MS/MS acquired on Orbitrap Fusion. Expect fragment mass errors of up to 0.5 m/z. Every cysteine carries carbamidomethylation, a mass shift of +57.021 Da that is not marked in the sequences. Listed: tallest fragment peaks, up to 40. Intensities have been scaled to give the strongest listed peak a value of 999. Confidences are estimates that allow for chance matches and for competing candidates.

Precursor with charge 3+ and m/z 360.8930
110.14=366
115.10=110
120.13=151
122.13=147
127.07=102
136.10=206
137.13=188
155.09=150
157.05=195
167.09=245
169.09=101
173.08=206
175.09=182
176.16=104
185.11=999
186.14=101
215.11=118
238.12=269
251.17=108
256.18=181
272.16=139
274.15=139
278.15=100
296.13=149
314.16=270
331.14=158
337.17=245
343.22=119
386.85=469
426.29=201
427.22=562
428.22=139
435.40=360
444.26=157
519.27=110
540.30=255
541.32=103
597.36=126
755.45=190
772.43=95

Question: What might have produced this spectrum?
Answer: K[Label:13C(6)15N(2)]HIGPLLER[Label:13C(6)15N(4)]
Conf.: 99%
Lower-ranked matches: none

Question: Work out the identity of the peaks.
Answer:
mz,ion
110.14,imm. H
167.09,y1-H2O
185.11,y1
256.18,b2-H2O
274.15,b2
296.13,y2-H2O
314.16,y2
426.29,b4-H2O
427.22,y3
428.22,y3+i
444.26,b4
540.30,y4

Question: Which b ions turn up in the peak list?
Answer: b2 and b4.